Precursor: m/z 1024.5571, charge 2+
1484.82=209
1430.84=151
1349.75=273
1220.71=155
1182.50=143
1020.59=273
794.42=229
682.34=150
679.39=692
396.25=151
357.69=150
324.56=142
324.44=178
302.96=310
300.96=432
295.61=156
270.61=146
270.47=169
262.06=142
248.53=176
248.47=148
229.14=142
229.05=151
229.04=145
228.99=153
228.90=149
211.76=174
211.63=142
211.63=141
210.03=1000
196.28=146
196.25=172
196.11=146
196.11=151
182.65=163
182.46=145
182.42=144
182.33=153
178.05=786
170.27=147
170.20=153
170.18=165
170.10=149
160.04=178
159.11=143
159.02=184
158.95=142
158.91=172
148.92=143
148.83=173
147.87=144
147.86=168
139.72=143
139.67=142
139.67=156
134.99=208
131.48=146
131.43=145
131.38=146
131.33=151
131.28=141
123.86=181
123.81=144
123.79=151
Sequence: QTIENIETVLIDPQGHIK - 90%
Mods: none; Molecular formula: C90H150N24O30; Explained intensity: 14%; Bonds covered: 5 of 17; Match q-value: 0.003; Protein: Nicotinate-nucleotide--dimethylbenzimidazole phosphoribosyltransferase (cobT, A0A2C9CHM9); Protein positions: 13-30; Measured neutral mass: 2047.100 Da
Peak annotations:
679.39,y6+
682.34,b6-NH3+
794.42,y7+
1020.59,y9+
1220.71,y11+
1349.75,y12+

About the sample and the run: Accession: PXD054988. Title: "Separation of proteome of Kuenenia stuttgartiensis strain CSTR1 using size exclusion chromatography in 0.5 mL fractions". Biological source: Candidatus Kuenenia stuttgartensis. Digested with trypsin. The instrument was Orbitrap Fusion, and the fragmentation method was HCD.